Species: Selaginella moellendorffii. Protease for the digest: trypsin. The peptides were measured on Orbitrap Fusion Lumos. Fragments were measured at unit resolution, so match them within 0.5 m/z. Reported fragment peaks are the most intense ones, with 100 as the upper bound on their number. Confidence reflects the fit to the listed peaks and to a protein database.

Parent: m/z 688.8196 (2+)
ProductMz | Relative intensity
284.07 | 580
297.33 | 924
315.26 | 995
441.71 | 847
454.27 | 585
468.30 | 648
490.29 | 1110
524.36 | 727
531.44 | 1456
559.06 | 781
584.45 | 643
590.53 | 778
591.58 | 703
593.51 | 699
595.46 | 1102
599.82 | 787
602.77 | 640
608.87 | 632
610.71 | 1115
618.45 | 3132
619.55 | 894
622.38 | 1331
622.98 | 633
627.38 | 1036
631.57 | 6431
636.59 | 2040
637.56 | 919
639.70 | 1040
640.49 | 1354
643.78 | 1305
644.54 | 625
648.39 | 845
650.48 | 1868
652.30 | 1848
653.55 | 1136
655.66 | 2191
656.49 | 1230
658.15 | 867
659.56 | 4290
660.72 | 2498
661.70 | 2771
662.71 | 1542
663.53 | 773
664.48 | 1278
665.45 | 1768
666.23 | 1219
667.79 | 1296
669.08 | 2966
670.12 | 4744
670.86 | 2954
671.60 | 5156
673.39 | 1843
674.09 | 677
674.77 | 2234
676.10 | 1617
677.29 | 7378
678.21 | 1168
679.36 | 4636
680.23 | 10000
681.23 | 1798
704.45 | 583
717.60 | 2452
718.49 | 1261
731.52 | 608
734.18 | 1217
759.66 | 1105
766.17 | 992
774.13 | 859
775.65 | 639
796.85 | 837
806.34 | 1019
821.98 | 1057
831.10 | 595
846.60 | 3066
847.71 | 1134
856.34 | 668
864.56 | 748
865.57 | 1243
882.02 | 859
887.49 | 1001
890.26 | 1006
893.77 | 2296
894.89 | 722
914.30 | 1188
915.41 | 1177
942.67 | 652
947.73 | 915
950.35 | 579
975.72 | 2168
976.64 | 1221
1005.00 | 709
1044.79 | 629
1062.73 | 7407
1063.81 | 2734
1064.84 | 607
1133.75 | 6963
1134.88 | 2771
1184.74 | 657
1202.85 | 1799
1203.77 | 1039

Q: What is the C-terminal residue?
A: R = arginine.

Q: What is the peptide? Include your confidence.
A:
#1 DKASEEVQEADR [almost certain]

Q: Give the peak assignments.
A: precursor-H2O^2+ 680.23, y9 1062.73, y10 1133.75, y11^2+ 631.57, y5 618.45, y7 846.60, y10 M+1 1134.88, y9 M+1 1063.81, y6 717.60, y8 975.72, b11 1202.85, b5 531.44, y6 M+1 718.49, y8 M+1 976.64, y7 M+1 847.71, b7 759.66, b11 M+1 1203.77, b3 315.26, b3-H2O 297.33, y5 M+1 619.55, b11-H2O 1184.74, y9-H2O 1044.79, a7 731.52

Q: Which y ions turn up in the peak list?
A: y5, y6, y7, y8, y9, y10 and y11.